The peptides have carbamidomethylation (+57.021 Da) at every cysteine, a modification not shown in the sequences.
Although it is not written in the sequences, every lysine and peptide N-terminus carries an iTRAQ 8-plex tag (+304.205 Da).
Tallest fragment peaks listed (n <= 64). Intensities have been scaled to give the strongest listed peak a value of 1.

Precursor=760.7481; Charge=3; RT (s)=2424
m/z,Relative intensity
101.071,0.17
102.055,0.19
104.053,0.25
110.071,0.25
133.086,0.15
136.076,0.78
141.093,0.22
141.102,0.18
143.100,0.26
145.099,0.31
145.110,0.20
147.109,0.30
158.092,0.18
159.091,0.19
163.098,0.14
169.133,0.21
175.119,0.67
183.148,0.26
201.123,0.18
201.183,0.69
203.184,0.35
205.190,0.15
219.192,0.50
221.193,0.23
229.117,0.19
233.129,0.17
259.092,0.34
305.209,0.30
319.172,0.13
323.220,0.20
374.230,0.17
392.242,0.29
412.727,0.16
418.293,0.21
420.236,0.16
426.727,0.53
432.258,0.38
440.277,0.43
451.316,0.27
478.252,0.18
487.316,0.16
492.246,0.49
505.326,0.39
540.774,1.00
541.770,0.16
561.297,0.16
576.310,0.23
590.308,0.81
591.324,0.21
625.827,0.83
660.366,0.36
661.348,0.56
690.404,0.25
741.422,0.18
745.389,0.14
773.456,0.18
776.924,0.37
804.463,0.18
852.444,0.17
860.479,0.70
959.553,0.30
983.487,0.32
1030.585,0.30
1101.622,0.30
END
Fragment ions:
175.12 → y1
319.17 → y3
432.26 → y4
561.30 → y5
660.37 → y6
773.46 → y7
860.48 → y8
959.55 → y9
1030.59 → y10
1101.62 → y11
420.24 → b1
852.44 → b4
426.73 → b4^2+
983.49 → b5
492.25 → b5^2+
540.77 → b6^2+
590.31 → b7^2+
625.83 → b8^2+
661.35 → b9^2+
158.09 → y1-17
745.39 → b11-18^2+
392.24 → a1
201.12 → int. SI
229.12 → int. VE
102.06 → imm(E)
104.05 → imm(M)
305.21 → intact tag
What it could be:
1) DRFEMPVAAVSIVELGSR (prob. 99%)
Elemental formula: C93[13C]7H166N27[15N]O30S; Monoisotopic mass: 2279.2251 Da; Matched intensity: 51%; Backbone bonds with an ion: 14 of 17; Protein match: Probable phosphoglycerate mutase (MAE_13370, B0JTX1); Taxon: Microcystis aeruginosa; Observed mass: 2279.222 Da; Residues whose order the peaks leave open: R2-E4, G16-S17

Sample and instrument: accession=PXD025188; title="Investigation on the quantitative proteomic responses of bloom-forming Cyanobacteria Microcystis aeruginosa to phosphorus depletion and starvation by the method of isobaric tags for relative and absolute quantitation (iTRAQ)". The sample material stems from Microcystis aeruginosa. Experimental condition: strain: FACHB-905; material: cells; medium: BG-11 with varied phosphorus; time: 7 days; mixed conditions: phosphorus 5.4 mg/L (2 replicates), 0.054 mg/L (3 replicates), 0 mg/L (3 replicates); fraction: SCX fraction 10. Peptides were produced with trypsin as the protease. Note that the data were acquired on Q Exactive HF with HCD fragmentation.